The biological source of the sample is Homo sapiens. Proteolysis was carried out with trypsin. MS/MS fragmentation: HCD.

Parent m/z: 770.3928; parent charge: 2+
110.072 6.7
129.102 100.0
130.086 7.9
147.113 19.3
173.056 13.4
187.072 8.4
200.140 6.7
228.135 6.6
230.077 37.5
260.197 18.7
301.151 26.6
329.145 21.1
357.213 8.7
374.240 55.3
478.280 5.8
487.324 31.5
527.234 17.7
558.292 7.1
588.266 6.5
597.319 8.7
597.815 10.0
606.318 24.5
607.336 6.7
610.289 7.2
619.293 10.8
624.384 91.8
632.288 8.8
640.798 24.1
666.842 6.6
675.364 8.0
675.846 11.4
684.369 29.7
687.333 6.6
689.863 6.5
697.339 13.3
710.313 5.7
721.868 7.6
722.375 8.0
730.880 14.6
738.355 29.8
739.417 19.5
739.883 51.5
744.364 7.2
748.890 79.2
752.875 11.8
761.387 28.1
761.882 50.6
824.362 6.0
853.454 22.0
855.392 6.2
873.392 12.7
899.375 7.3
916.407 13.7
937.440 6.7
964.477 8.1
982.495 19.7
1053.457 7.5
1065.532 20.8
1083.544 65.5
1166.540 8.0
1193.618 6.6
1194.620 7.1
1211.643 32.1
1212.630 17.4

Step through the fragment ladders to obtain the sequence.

With m/z 770.3928 and charge 2+, the precursor has a neutral mass of 1538.771 Da.

We read the y series from the C-terminus, starting from water plus a proton (19.018):
y1 147.113: +128.095 = K
y2 260.197: +113.084 = L/I
y3 374.240: +114.043 = N
y4 487.324: +113.084 = L/I
y5 624.384: +137.060 = H
y6 739.417: +115.033 = D
y7 853.454: +114.037 = N
y8 982.495: +129.041 = E
y9 1083.544: +101.049 = T
y10 1211.643: +128.099 = K
Final y -> MH+: 328.14 = residues left unassigned

b series (read from the N-terminus; start 1.007, a proton):
b ion 173.056: +172.049 = possibly D + G (order not shown)
b ion 230.077: +57.021 = G
b ion 329.145: +99.068 = V
b ion 558.292: +229.147 = possibly K + T (order not shown)
b ion 687.333: +129.041 = E
b ion 916.407: +229.074 = possibly D + N (order not shown)
b ion 1053.457: +137.050 = H
b ion 1166.540: +113.083 = L/I
Delta (MH+ - H2O - last b): 355.23 = residues left unassigned

What the steps support is {172.049}GVKTENDHLNLK; they leave the rest open. Leu and Ile weigh the same, so both are written L.

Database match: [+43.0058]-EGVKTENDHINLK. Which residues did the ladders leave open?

The gap of 172.049 is [+43.0058]-E, calculated 172.048.
Peptide mass: 1538.769 Da (calculated).

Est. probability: 0.99
Assigned peaks:
110.072 → immonium H
129.102 → y1-H2O
130.086 → y1-NH3
147.113 → y1
173.056 → b1
200.140 → int(IN-CO)
228.135 → int(IN)
230.077 → b2
260.197 → y2
301.151 → a3
329.145 → b3
357.213 → y3-NH3
374.240 → y3
478.280 → int(HINL)
487.324 → y4
527.234 → b9++
558.292 → b5
597.319 → y10-H2O++
597.815 → y10-NH3++
606.318 → y10++
624.384 → y5
632.288 → b11-NH3++
640.798 → b11++
675.364 → y12-H2O++
684.369 → y12++
687.333 → b6
697.339 → b12++
739.417 → y6
761.387 → parent-H2O++
761.882 → parent-NH3++
853.454 → y7
899.375 → b8-NH3
916.407 → b8
964.477 → y8-H2O
982.495 → y8
1053.457 → b9
1065.532 → y9-H2O
1083.544 → y9
1166.540 → b10
1193.618 → y10-H2O
1194.620 → y10-NH3
1211.643 → y10